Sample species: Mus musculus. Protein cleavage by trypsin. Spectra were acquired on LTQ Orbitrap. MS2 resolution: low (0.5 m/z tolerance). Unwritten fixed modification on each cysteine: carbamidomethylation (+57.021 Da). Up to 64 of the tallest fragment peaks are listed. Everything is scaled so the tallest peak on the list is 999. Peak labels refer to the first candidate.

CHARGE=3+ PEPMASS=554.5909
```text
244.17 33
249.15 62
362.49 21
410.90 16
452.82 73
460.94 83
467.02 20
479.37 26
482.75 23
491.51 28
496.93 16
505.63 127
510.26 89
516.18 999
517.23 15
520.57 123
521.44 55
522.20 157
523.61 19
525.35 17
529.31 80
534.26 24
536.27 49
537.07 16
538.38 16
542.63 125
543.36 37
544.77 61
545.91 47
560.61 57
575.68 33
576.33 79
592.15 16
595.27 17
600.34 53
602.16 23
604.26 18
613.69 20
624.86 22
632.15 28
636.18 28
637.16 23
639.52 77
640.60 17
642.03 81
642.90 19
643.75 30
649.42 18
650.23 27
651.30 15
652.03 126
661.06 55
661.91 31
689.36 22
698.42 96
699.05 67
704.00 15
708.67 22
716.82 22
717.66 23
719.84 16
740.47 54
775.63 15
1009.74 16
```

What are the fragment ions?
244.17,y2
740.47,y6
642.03,y10++
698.42,y11++
543.36,b4
249.15,b2-H2O
661.06,b11-H3PO4++
505.63,b8++ or y12-H2O+++
522.20,parent-H3PO4+++

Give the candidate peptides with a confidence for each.
EHLYHLESELS[Phospho]PK
P(correct): 95%
Other possibilities: none found

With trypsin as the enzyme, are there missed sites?
Count: 0.